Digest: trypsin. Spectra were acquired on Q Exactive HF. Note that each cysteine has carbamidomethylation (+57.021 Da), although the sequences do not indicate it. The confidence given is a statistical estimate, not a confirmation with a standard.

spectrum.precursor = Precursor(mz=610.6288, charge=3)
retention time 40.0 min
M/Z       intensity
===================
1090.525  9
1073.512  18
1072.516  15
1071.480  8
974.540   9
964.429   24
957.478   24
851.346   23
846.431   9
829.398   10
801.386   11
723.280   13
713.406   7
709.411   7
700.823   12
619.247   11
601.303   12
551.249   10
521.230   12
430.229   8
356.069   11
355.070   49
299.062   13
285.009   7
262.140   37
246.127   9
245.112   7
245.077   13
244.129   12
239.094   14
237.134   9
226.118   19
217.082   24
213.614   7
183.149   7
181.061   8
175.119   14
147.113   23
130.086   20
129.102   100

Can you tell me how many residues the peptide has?
15 residues in total.

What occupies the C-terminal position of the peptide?
It is arginine (R).

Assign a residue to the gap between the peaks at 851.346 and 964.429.
The spacing comes out at 113.083. That corresponds to leucine or isoleucine (L/I), residue mass 113.084.

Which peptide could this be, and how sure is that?
* SDKVVEAHLQSDWCR - fairly confident, 90%

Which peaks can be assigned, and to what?
964.429: y7 | 851.346: y6 | 175.119: y1 | 521.230: y3 | 700.823: y11(2+) | 551.249: y8(2+) | 430.229: b4

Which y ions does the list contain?
y1, y3, y6, y7, y8 and y11.

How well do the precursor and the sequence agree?
By calculation the m/z is 610.6248, which means an error of +6.5 ppm.